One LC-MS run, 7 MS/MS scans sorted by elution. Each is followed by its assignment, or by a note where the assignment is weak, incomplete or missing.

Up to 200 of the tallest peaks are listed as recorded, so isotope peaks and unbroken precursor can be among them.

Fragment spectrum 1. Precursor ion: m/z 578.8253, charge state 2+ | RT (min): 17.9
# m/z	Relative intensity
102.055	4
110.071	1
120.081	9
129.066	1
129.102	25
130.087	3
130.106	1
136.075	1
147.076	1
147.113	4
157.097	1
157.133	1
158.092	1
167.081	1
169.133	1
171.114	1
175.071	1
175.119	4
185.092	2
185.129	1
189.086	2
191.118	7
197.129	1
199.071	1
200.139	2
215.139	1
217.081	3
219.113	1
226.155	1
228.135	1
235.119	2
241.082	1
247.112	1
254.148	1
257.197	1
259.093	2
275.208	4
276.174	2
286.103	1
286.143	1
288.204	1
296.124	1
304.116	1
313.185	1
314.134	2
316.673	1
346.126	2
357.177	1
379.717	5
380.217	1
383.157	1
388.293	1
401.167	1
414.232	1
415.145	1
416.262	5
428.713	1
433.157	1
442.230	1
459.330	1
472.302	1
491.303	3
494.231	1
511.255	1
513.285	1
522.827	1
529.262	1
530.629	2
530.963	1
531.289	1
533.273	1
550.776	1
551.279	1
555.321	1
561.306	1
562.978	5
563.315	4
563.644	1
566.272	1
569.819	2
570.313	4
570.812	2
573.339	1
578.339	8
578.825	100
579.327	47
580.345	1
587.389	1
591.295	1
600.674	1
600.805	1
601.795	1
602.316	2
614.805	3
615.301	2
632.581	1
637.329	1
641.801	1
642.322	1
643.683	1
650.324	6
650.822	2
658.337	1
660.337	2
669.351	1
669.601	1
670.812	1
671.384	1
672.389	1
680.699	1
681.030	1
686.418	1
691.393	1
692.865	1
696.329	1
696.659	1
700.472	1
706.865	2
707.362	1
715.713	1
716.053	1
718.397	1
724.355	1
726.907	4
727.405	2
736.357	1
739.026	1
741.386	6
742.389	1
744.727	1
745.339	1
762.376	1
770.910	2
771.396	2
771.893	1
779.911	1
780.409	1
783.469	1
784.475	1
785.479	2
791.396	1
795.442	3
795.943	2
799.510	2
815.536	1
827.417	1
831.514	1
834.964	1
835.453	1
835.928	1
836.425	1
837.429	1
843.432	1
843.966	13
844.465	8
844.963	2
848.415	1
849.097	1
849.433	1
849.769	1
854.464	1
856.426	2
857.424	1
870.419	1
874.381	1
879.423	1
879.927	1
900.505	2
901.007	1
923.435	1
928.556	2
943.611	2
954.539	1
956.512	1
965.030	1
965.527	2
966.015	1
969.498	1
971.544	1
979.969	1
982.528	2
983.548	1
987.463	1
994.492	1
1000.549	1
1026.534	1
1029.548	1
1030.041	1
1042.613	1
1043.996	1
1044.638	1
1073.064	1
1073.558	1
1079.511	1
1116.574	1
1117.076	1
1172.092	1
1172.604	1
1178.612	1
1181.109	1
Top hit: LGIDRADLQR (99%)
Peak labels: 158.09 is y1-17, 171.11 is b2, 175.12 is y1, 379.72 is y6^2+, 380.22 is y6^2+ 13C, 416.26 is y3, 428.71 is y7-17^2+, 513.29 is y4-18, 531.29 is y4, 555.32 is b5, 569.82 is parent-18^2+, 570.31 is parent-17^2+, 570.81 is parent-17^2+ 13C, 578.83 is parent^2+, 579.33 is parent^2+ 13C, 602.32 is y5, 724.36 is b7-17, 741.39 is b7, 742.39 is b7 13C, 854.46 is b8, 856.43 is y7-17, 857.42 is y7-17 13C, 954.54 is a9, 969.50 is y8-17, 982.53 is b9, 1026.53 is y9-17
Likely also present: AFKPSESSEELPHAERQHMLQAIKK (5+, m/z 579.10): 147.11 is y1, 219.11 is b2, 275.21 is y2, 388.29 is y3, 459.33 is y4, 587.39 is y5, 660.34 is b6, 700.47 is y6, 831.51 is y7

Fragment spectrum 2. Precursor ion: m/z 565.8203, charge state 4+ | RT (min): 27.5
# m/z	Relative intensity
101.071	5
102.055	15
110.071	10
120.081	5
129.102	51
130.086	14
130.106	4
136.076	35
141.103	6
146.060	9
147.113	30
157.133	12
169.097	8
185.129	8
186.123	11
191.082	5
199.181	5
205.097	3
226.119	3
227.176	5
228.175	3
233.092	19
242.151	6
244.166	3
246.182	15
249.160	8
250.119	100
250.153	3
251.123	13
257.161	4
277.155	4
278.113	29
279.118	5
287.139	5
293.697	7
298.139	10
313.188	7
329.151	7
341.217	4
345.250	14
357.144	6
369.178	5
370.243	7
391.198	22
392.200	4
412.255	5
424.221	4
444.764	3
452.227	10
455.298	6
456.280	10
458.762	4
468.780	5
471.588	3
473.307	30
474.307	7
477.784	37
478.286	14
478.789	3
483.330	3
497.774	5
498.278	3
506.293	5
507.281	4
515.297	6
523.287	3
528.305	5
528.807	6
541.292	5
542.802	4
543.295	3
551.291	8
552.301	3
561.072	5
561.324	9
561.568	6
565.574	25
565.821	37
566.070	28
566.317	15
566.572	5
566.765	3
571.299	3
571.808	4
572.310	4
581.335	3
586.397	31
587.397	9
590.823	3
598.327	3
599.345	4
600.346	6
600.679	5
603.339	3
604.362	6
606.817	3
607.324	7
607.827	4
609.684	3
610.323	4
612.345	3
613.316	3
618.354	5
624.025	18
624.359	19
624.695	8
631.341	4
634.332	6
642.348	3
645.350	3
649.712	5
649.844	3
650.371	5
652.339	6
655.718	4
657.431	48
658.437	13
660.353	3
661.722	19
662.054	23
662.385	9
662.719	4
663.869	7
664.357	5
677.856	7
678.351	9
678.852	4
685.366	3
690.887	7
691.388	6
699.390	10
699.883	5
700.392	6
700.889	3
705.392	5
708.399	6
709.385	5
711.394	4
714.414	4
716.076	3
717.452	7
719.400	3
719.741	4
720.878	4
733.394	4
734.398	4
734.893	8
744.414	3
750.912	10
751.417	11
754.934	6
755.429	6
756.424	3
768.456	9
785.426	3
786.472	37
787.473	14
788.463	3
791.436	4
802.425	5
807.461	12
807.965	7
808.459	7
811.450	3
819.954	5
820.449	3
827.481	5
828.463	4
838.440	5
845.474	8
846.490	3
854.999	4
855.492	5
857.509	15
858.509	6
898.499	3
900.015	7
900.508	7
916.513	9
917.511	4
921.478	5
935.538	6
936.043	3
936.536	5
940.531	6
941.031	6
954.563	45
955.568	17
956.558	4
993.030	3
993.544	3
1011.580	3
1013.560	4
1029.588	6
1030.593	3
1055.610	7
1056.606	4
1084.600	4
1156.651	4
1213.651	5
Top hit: NYLAGKLTDKTTPAEALQVVK (99%)
Peak labels: 101.07 is immonium Q, 102.06 is immonium E, 129.10 is y1-18, 130.09 is y1-17, 130.11 is y1-18 13C, 136.08 is immonium Y, 141.10 is PA-28 internal, 147.11 is y1, 157.13 is LA-28 internal, 169.10 is PA internal, 185.13 is LA internal, 186.12 is GK internal, 242.15 is LQ internal, 246.18 is y2, 249.16 is YL-28 internal, 250.12 is a2, 251.12 is a2 13C, 257.16 is AGK internal, 277.16 is YL internal, 278.11 is b2, 279.12 is b2 13C, 293.70 is y5^2+, 298.14 is PAE internal, 313.19 is ALQ internal, 341.22 is LQV internal, 345.25 is y3, 369.18 is PAEA internal, 370.24 is LAGK internal, 391.20 is b3, 392.20 is b3 13C, 412.26 is ALQV internal, 455.30 is y4-18, 456.28 is y4-17, 468.78 is y9-18^2+, 473.31 is y4, 474.31 is y4 13C, 477.78 is y9^2+, 478.29 is y9^2+ 13C, 478.79 is y9^2+ 13C2, 528.31 is y10^2+, 528.81 is y10^2+ 13C, 561.32 is parent-18^4+, 561.57 is parent-17^4+, 565.82 is parent^4+, 566.07 is parent^4+ 13C, 566.32 is parent^4+ 13C2, 566.57 is parent^4+ 13C3, 581.34 is y16^3+, 586.40 is y5, 587.40 is y5 13C, 600.35 is y17^3+, 600.68 is y17^3+ 13C, 603.34 is b11^2+, 610.32 is PAEALQ internal, 624.03 is y18^3+, 624.36 is y18^3+ 13C, 624.70 is y18^3+ 13C2, 645.35 is b12-17^2+, 657.43 is y6, 658.44 is y6 13C, 661.72 is y19^3+, 662.05 is y19^3+ 13C, 662.39 is y19^3+ 13C2, 662.72 is y19^3+ 13C3, 705.39 is b20^3+, 716.08 is y20^3+, 750.91 is y14^2+, 751.42 is y14^2+ 13C, 768.46 is y7-18, 786.47 is y7, 787.47 is y7 13C, 802.43 is b15^2+, 807.46 is y15^2+, 807.97 is y15^2+ 13C, 808.46 is y15^2+ 13C2, 857.51 is y8, 858.51 is y8 13C, 900.02 is y17^2+, 935.54 is y18^2+, 936.04 is y18^2+ 13C, 954.56 is y9, 955.57 is y9 13C, 1055.61 is y10, 1056.61 is y10 13C, 1156.65 is y11

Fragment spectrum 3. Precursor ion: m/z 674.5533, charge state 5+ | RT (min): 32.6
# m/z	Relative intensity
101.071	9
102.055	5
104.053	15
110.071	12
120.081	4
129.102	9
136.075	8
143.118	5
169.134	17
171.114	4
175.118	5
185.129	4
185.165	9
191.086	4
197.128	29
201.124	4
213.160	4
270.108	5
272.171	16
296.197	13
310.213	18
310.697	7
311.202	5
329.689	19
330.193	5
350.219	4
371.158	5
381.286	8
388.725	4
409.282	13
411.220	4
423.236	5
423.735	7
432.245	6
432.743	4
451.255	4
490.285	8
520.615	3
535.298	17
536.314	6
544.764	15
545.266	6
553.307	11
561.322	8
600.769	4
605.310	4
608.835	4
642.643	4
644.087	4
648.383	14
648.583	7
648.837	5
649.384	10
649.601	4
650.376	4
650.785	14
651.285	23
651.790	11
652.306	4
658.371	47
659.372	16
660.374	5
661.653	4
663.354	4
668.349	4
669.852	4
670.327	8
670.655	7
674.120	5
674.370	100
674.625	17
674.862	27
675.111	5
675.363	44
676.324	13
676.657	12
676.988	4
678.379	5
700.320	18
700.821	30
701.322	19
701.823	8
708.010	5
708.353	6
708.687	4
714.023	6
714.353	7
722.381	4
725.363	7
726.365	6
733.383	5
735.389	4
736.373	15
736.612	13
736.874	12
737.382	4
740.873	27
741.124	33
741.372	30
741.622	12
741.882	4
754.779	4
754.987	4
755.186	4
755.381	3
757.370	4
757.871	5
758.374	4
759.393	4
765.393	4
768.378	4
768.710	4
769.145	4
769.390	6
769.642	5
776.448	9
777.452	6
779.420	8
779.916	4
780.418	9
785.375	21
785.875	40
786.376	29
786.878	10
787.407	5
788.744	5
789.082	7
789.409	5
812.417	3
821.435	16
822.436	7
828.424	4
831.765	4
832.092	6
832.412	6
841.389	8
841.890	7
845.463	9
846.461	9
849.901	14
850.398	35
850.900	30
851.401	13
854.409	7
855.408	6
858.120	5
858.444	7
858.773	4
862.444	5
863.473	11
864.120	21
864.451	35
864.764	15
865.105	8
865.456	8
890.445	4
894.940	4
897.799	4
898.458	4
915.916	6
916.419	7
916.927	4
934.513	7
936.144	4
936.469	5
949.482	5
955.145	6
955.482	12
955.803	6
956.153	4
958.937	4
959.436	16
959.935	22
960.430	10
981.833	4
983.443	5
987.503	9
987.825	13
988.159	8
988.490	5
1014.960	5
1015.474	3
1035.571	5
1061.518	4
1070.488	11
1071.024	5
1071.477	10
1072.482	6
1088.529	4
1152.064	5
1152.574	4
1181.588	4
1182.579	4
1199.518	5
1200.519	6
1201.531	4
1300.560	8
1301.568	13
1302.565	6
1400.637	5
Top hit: VPVLPGDTPESLHARIQEQEHTLYPAMIAR (90%)
Peak labels: 101.07 is immonium Q, 102.06 is immonium E, 104.05 is immonium M, 110.07 is immonium H, 136.08 is immonium Y, 169.13 is a2, 175.12 is y1, 197.13 is b2, 270.11 is PGD internal, 296.20 is b3, 310.21 is PVL internal, 329.69 is y6^2+, 330.19 is y6^2+ 13C, 371.16 is PGDT internal, 381.29 is a4, 409.28 is b4, 411.22 is y7^2+, 490.29 is y4, 561.32 is y5, 658.37 is y6, 659.37 is y6 13C, 660.37 is y6 13C2, 678.38 is b7, 779.42 is b8, 788.74 is y20^3+, 789.08 is y20^3+ 13C, 812.42 is b22^3+, 821.44 is y7, 822.44 is y7 13C, 831.77 is y21^3+, 864.12 is y22^3+, 864.45 is y22^3+ 13C, 897.80 is y23^3+, 934.51 is y8, 936.14 is y24^3+, 955.15 is y25^3+, 955.48 is y25^3+ 13C, 987.50 is y26^3+, 1035.57 is y9
Likely also present: LVHNALQSMEGIVTESEEGDSRYK (4+, m/z 673.83): 213.16 is b2, 350.22 is b3, 535.30 is b5, 553.31 is y4, 648.38 is b6, 725.36 is y6, 863.47 is b8, 983.44 is y8, 1199.52 is y10, 1300.56 is y11

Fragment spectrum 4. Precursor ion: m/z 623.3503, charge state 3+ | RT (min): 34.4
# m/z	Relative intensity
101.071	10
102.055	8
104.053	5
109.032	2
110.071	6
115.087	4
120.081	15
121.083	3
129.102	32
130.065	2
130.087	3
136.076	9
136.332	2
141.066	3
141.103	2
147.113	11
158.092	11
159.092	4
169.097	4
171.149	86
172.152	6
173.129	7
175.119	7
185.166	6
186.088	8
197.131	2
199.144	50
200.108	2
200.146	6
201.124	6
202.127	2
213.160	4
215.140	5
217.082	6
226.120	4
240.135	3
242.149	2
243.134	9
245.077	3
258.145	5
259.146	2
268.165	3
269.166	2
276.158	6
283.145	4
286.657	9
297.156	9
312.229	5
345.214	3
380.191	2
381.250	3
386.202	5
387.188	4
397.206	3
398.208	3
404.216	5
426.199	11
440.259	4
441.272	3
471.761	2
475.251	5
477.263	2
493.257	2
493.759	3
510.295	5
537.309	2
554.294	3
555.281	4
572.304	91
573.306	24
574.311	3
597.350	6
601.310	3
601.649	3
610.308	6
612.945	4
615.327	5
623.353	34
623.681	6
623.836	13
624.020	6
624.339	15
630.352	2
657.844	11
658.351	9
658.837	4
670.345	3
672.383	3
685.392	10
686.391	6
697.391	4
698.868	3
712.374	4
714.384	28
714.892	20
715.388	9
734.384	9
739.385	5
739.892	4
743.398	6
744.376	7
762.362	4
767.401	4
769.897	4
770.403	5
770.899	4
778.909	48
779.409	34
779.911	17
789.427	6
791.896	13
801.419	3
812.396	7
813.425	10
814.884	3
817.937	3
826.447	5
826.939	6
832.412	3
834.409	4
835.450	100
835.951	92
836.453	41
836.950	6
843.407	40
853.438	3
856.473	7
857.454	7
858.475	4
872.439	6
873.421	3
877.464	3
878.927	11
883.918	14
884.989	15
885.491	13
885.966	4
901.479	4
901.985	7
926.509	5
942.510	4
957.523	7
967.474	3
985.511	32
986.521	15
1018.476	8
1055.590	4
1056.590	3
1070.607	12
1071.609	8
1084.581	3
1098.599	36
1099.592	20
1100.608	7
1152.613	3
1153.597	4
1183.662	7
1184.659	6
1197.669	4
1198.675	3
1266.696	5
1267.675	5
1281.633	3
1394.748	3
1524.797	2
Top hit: VVLEICRELQIPAQEK (99%)
Peak labels: 101.07 is immonium Q, 102.06 is immonium E, 129.10 is y1-18, 130.09 is y1-17, 141.10 is PA-28 internal, 147.11 is y1, 169.10 is PA internal, 171.15 is a2, 172.15 is a2 13C, 185.17 is VL-28 internal, 199.14 is b2, 200.15 is b2 13C, 213.16 is VL internal, 215.14 is LE-28 internal, 242.15 is LQ internal, 243.13 is LE internal, 258.15 is y2-18, 276.16 is y2, 286.66 is y5^2+, 297.16 is PAQ internal, 312.23 is b3, 386.20 is y3-18, 387.19 is y3-17, 404.22 is y3, 426.20 is PAQE internal, 441.27 is b4, 471.76 is b8^2+, 475.25 is y4, 554.29 is y5-18, 555.28 is y5-17, 572.30 is y5, 573.31 is y5 13C, 574.31 is y5 13C2, 623.35 is parent^3+, 657.84 is y11^2+, 658.35 is y11^2+ 13C, 685.39 is y6, 686.39 is y6 13C, 697.39 is b12^2+, 714.38 is y12^2+, 714.89 is y12^2+ 13C, 715.39 is y12^2+ 13C2, 769.90 is y13-18^2+, 770.40 is y13-17^2+, 770.90 is y13-17^2+ 13C, 778.91 is y13^2+, 779.41 is y13^2+ 13C, 779.91 is y13^2+ 13C2, 826.45 is y14-18^2+, 826.94 is y14-17^2+, 835.45 is y14^2+, 835.95 is y14^2+ 13C, 836.45 is y14^2+ 13C2, 836.95 is y14^2+ 13C3, 884.99 is y15^2+, 885.49 is y15^2+ 13C, 942.51 is b8, 1055.59 is b9, 1056.59 is b9 13C, 1183.66 is b10, 1184.66 is b10 13C
Likely also present: NACDAARQDLTDFFRK (3+, m/z 624.30): 186.09 is b2, 597.35 is y4, 712.37 is y5, 813.43 is y6, 926.51 is y7

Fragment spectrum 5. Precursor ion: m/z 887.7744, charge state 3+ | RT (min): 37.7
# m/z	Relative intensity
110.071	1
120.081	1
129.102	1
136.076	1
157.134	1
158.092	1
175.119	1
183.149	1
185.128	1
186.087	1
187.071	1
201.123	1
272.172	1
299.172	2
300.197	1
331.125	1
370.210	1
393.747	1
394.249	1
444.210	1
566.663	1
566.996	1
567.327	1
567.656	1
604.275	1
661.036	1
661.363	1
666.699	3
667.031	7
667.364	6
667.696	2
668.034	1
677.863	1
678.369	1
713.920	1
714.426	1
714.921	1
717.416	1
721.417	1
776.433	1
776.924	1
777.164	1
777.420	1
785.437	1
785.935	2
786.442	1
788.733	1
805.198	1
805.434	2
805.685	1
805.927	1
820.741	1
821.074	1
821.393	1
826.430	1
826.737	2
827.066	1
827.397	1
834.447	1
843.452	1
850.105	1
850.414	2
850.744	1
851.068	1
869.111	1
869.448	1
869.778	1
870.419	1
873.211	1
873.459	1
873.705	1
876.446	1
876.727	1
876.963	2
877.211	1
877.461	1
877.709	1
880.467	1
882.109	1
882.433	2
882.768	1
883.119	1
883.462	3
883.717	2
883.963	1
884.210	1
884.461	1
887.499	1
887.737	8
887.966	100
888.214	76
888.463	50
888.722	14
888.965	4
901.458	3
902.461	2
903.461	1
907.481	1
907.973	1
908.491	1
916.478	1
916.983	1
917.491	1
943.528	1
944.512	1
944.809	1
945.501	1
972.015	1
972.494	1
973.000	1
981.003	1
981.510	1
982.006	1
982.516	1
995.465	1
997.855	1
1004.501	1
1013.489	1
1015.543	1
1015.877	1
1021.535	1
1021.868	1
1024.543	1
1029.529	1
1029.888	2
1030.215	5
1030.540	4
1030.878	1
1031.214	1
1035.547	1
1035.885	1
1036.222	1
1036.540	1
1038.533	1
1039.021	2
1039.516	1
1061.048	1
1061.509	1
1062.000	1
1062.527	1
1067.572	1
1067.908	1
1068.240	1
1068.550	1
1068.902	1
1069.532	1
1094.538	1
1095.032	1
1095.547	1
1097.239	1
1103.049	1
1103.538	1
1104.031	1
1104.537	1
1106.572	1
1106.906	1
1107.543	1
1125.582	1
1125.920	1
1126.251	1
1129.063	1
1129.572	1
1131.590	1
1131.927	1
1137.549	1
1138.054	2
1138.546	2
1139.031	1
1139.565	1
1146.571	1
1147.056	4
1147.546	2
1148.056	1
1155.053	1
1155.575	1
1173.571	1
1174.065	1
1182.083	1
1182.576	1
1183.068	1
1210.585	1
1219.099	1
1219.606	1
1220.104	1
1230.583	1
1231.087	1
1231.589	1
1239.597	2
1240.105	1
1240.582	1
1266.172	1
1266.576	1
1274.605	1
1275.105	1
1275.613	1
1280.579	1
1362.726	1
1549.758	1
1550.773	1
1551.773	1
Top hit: IANASEDEFDEQGAAVLDRLRWR (90%)
Peak labels: 120.08 is immonium F, 157.13 is a2, 158.09 is y1-17, 175.12 is y1, 185.13 is b2, 299.17 is b3, 370.21 is b4, 393.75 is y5^2+, 394.25 is y5^2+ 13C, 776.43 is y13-18^2+, 776.92 is y13-17^2+, 777.42 is y13-17^2+ 13C, 785.44 is y13^2+, 785.94 is y13^2+ 13C, 786.44 is y13^2+ 13C2, 834.45 is y14-17^2+, 882.11 is parent-17^3+, 907.48 is y15-18^2+, 907.97 is y15-17^2+, 916.48 is y15^2+, 972.02 is y16-18^2+, 972.49 is y16-17^2+, 973.00 is y16-17^2+ 13C, 981.00 is y16^2+, 981.51 is y16^2+ 13C, 982.01 is y16^2+ 13C2, 982.52 is y16^2+ 13C3, 1029.53 is y17-18^2+, 1038.53 is y17^2+, 1094.54 is y18-17^2+, 1095.03 is y18-17^2+ 13C, 1103.05 is y18^2+, 1137.55 is y19-18^2+, 1138.05 is y19-17^2+, 1138.55 is y19-17^2+ 13C, 1146.57 is y19^2+, 1173.57 is y20-17^2+, 1174.07 is y20-17^2+ 13C, 1182.08 is y20^2+, 1230.58 is y21-17^2+, 1231.09 is y21-17^2+ 13C, 1231.59 is y21-17^2+ 13C2, 1274.61 is y22^2+

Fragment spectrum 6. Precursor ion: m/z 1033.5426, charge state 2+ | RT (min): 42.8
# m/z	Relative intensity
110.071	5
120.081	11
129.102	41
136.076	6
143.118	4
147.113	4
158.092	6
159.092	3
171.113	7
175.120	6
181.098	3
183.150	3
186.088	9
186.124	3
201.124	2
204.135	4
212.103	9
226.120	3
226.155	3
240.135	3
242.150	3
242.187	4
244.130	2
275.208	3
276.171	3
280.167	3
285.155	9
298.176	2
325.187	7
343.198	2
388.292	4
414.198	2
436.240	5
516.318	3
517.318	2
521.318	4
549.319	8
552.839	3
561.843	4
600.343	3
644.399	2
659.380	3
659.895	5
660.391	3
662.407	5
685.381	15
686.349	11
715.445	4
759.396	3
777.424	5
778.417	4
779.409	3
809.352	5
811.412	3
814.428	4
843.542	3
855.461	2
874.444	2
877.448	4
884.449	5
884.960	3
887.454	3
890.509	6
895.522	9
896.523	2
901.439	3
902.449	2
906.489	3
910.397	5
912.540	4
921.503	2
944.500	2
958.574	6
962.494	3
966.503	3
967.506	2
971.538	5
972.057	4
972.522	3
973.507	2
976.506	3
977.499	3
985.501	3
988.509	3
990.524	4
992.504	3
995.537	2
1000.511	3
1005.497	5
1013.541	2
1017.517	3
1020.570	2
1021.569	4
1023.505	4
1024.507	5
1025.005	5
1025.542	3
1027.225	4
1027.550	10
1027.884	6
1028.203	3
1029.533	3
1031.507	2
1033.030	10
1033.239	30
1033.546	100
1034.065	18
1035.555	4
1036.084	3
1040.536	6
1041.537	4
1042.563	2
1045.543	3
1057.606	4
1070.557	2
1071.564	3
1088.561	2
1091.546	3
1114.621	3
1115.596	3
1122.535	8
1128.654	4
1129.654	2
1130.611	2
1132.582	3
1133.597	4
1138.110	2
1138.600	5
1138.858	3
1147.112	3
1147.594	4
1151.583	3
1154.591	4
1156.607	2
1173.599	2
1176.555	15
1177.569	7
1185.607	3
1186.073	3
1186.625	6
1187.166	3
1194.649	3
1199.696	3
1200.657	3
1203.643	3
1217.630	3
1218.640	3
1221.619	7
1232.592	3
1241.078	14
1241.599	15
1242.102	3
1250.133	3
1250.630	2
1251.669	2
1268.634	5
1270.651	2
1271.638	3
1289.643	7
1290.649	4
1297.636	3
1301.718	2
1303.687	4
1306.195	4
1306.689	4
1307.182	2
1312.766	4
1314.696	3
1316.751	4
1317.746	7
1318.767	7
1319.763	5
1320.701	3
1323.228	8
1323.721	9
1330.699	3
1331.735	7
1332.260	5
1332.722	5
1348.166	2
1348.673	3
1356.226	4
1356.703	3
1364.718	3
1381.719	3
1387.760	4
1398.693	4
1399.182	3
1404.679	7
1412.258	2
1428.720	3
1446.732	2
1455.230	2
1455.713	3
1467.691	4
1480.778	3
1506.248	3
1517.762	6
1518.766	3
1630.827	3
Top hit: LGQHLIDLPSDMLEEVTR (90%)
Peak labels: 110.07 is immonium H, 143.12 is a2, 158.09 is y1-17, 171.11 is b2, 175.12 is y1, 276.17 is y2, 521.32 is a5, 549.32 is b5, 644.40 is b6-18, 662.41 is b6, 759.40 is y13^2+, 777.42 is b7, 877.45 is y7, 884.45 is y15^2+, 887.45 is b16-17^2+, 890.51 is b8, 1176.56 is y10, 1271.64 is y11-18, 1289.64 is y11, 1290.65 is y11 13C, 1404.68 is y12, 1517.76 is y13, 1518.77 is y13 13C, 1630.83 is y14
Likely also present: AAGSLSIDMVVLTPDCYSPK (2+, m/z 1034.01): 147.11 is y1, 809.35 is y7, 910.40 is y8, 1221.62 is y11, 1467.69 is y13

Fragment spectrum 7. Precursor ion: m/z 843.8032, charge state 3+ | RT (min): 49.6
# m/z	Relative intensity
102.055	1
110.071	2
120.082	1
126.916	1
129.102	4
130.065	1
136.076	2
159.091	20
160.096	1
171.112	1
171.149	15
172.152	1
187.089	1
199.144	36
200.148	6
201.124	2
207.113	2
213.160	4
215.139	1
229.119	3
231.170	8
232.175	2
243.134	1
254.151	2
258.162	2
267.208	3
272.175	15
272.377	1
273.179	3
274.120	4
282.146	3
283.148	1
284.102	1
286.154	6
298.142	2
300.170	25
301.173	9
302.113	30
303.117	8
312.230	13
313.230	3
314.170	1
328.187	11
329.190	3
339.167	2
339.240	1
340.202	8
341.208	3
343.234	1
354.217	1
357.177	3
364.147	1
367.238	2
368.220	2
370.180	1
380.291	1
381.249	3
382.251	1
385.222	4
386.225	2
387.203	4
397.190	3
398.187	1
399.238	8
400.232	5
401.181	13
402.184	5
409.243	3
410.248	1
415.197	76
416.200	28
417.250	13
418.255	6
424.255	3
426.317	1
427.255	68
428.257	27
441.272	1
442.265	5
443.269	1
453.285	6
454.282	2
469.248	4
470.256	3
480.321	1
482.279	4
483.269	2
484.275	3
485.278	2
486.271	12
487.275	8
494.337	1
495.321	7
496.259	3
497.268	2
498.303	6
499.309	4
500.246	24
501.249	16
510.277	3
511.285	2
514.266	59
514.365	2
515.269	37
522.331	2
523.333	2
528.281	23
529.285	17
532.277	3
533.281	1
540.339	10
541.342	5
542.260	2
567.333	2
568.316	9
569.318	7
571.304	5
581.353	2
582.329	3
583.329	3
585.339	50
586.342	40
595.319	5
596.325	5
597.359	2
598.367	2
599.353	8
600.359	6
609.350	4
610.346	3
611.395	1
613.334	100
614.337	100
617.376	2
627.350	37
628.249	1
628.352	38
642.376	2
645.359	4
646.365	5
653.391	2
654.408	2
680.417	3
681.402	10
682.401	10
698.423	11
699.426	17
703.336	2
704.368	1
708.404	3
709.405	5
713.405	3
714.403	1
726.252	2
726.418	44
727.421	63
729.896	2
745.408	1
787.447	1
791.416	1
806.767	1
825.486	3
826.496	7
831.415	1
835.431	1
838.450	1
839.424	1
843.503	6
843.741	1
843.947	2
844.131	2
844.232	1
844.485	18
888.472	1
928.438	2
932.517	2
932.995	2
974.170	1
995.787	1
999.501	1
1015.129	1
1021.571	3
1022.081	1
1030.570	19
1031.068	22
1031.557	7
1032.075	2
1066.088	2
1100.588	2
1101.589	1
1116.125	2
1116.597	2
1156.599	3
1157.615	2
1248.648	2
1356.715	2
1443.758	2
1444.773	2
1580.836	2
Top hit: EGLGIPVGIIHSSLGGSEIAAWLPR (45%); or EGLGIPVGIIHSSLGGSEIAAWIPR (45%)
Peak labels (best match): 102.06 is a1, 110.07 is immonium H, 159.09 is immonium W, 160.10 is immonium W 13C, 272.18 is y2, 273.18 is y2 13C, 282.15 is b3-18, 283.15 is b3-18 13C, 339.17 is b4-18, 357.18 is b4, 642.38 is y5, 713.41 is y6, 714.40 is y6 13C, 826.50 is y7, 838.45 is y16-18^2+, 932.52 is y18^2+, 1021.57 is y20-18^2+, 1022.08 is y20-18^2+ 13C, 1030.57 is y20^2+, 1031.07 is y20^2+ 13C, 1156.60 is y11, 1356.72 is y13, 1443.76 is y14, 1444.77 is y14 13C, 1580.84 is y15

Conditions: Source organism: Akkermansia muciniphila ATCC BAA-835. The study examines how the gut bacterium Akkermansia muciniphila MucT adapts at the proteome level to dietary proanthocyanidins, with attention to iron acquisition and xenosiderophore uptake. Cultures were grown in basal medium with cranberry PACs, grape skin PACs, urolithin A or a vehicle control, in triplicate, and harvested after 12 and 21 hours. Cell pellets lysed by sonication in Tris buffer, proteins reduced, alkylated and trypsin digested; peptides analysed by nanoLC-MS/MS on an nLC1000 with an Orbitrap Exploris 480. The sample: strain: MucT (ATCC BAA-835); material: cells; medium: basal medium; treatment: vehicle control; time: 12 h. Proteolysis: trypsin. Peptides were fragmented with HCD and the spectra were recorded on Orbitrap Exploris 480.